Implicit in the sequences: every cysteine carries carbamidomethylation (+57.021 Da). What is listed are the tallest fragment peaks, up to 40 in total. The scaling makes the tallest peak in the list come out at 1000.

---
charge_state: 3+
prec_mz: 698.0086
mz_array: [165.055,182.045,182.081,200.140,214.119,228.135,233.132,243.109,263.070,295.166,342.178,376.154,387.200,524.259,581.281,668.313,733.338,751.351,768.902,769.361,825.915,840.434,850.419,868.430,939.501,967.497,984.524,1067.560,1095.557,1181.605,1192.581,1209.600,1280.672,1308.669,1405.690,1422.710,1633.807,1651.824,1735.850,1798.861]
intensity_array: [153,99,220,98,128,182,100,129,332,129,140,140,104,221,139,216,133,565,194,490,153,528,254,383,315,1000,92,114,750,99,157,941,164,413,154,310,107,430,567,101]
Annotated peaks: b9 (967.497), b11 (1209.600), b10 (1095.557), b7-H2O (751.351), a8 (840.434), b7 (769.361), b12 (1308.669), b8 (868.430), internal-DM[Oxidation] (263.070), a9 (939.501), b13 (1422.710), b8-H2O (850.419), b4 (524.259), y1 (182.081), b6 (668.313), internal-VQ (228.135), a12 (1280.672), b11-NH3 (1192.581), b13-NH3 (1405.690), b15²⁺ (825.915), internal-IDM[Oxidation] (376.154), internal-VQN (342.178), b5 (581.281), internal-QN (243.109), y2 (295.166), internal-NV (214.119), a10 (1067.560), b15-NH3 (1633.807), b3 (387.200), a11 (1181.605), internal-VQ-CO (200.140)
Peptide call: RTEHGSTVVQNVNIDM[Oxidation]IY [0.99]
Mods: oxidation on M16
Formula: C88H142N26O31S
Monoisotopic mass: 2091.0055 Da
Mass error: -0.7 ppm
Backbone bonds with an ion: 14 of 17
Observed mass: 2091.004 Da
Stretches of unproven order: R1-E3, I14-D15

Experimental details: The sample material stems from Caenorhabditis elegans. The study asks whether the disordered C-terminal domain of the synaptonemal complex protein SYP-4 carries phosphorylation sites that regulate meiotic crossovers in C. elegans. HA-tagged SYP-4 was immunoprecipitated from meiotic nuclei of synchronised young adults (three biological replicates; two trypsin-digested, one chymotrypsin-digested) and analysed for phosphosites. There are no treatment or genotype comparisons. The protease used was chymotrypsin.